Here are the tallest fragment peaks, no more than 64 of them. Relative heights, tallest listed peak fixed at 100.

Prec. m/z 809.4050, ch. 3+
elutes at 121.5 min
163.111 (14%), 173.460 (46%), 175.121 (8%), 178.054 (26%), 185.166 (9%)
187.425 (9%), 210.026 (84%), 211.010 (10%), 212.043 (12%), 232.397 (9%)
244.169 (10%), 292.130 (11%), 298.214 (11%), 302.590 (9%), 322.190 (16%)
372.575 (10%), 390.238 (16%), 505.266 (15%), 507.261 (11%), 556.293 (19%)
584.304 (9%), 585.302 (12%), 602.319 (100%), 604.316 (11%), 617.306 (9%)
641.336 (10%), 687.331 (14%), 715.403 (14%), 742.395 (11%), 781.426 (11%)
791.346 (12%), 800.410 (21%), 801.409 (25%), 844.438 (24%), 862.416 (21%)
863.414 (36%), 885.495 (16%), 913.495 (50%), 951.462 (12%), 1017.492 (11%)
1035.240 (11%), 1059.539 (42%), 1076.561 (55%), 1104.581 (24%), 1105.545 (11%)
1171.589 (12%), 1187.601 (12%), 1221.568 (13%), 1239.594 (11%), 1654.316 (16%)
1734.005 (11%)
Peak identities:
y4	390.238
y5	505.266
y6	602.319
y7	715.403
y8	844.438
y10	1059.539
y11	1187.601
b3	322.190
b5	556.293
b7	800.410
b8	913.495
b9	1076.561
y6-H2O	584.304
y11-H2O++	585.302
internal YQ	292.130
Candidate peptides:
1) LAHFSPFLYYQSQELPN[Deamidated]GSVK (confidence 0.99)
Mods: deamidation on N17 | Elemental formula: C114H164N26O33 | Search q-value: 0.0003 | Neutral mass: 2425.193 Da | Order not shown by the fragments: L1-H3, F4-S5, P6-F7, S12-Q13, G18-K21

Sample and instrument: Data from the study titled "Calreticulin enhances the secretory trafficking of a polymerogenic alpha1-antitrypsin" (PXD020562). Organism of origin: Homo sapiens. Sample conditions: strain: Huh7.5; material: hepatoma cells; treatment: transfected with eYFP-ATZ; extract: GFP-Trap pull-down of eYFP-ATZ. Digestion protease: trypsin. For these spectra the fragmentation method was HCD.